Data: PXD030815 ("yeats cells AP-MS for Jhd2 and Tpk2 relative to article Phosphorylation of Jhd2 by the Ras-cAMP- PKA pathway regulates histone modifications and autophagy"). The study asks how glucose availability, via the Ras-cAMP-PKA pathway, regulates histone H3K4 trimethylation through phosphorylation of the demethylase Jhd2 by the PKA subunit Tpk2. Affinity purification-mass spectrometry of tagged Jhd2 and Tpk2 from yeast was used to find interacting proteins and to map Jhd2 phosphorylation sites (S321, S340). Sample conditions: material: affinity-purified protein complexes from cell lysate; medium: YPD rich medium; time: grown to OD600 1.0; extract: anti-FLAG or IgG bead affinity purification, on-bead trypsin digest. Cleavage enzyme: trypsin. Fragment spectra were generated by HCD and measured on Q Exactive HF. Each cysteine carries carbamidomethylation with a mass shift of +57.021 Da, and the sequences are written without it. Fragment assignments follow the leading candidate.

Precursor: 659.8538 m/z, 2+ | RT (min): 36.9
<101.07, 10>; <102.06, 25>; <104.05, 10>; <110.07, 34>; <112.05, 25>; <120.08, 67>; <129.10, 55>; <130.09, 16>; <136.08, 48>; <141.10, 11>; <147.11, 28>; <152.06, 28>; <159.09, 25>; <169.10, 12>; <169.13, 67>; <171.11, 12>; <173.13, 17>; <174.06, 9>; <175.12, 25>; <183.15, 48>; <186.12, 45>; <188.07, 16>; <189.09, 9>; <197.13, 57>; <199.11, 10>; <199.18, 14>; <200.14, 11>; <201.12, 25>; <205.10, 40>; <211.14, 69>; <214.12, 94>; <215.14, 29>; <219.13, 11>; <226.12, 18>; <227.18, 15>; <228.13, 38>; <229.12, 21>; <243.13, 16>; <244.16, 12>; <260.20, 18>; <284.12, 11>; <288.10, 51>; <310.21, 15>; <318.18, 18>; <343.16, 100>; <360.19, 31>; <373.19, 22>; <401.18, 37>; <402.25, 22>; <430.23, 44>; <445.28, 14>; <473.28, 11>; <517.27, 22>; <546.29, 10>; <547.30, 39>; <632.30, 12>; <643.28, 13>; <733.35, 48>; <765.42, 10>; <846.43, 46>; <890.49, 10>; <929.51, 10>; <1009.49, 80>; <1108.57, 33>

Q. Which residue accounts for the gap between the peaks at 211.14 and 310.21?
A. The residue matching the gap of 99.07 is valine (V), residue mass 99.07.

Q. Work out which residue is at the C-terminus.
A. R = arginine.

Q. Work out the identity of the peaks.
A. 136.08 (immonium Y), 175.12 (y1+), 183.15 (a2+), 211.14 (b2+), 310.21 (b3+), 343.16 (int. DNL), 360.19 (int. PVY), 402.25 (y3+), 445.28 (a4+), 473.28 (b4+), 517.27 (y4+), 632.30 (y5+), 733.35 (y6+), 846.43 (y7+), 1009.49 (y8+), 1108.57 (y9+)

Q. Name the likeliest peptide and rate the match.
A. LPVYLTDDNLR [0.99]

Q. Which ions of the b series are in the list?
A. b2, b3 and b4.

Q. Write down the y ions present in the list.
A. y1, y3, y4, y5, y6, y7, y8 and y9.

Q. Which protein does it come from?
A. Multiple RNA-binding domain-containing protein 1 (MRD1, Q06106), residues 9 to 19.